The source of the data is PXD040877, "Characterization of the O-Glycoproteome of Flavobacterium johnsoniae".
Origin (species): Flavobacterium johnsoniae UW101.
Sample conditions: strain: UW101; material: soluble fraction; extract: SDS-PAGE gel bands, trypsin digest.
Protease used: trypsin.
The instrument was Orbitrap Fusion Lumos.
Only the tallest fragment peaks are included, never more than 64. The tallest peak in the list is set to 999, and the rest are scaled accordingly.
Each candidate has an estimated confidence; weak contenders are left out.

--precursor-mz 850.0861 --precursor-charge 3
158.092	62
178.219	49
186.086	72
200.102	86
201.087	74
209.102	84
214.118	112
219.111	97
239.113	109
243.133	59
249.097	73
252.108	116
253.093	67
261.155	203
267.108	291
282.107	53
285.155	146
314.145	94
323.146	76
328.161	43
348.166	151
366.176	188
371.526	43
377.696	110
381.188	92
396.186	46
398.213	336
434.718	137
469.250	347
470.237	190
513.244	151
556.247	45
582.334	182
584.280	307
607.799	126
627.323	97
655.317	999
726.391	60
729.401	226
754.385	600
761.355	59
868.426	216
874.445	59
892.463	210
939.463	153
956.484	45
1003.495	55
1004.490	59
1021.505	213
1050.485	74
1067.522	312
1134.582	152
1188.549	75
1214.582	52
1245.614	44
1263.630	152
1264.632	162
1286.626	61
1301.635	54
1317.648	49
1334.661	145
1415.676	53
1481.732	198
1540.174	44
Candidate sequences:
- HEVFAAVNAQFAELEYFLAHNK (confidence 0.99)
Modified residues: none
Calculated monoisotopic mass: 2547.2547 Da
Error: -7.1 ppm
Matched intensity: 91%
Protein: Aspartokinase (Fjoh_0535, A5FMJ7)
Order taken from the database: H1-E2, N21-K22
Assigned peaks:
158.092,int. NA-CO
186.086,int. NA
200.102,int. AQ
201.087,int. AE
209.102,int. AH
214.118,int. VN
219.111,int. FA
239.113,a2+
243.133,int. EL
249.097,b2-H2O+
252.108,int. HN
261.155,y2+
267.108,b2+
285.155,int. AVN
314.145,int. NAQ
323.146,int. AHN
328.161,b6++
348.166,b3-H2O+
366.176,b3+
377.696,b7++
381.188,y3-NH3+
398.213,y3+
434.718,b8++
469.250,y4+
470.237,b9++
513.244,b4+
582.334,y5+
584.280,b5+
607.799,b11++
627.323,a6+
655.317,b6+
726.391,a7+
729.401,y6+
754.385,b7+
868.426,b8+
892.463,y7+
939.463,b9+
1003.495,y8-H2O+
1004.490,y8-H2O+ 13C
1021.505,y8+
1067.522,b10+
1134.582,y9+
1214.582,b11+
1245.614,y10-H2O+
1263.630,y10+
1264.632,y10+ 13C
1317.648,y11-NH3+
1334.661,y11+
1481.732,y12+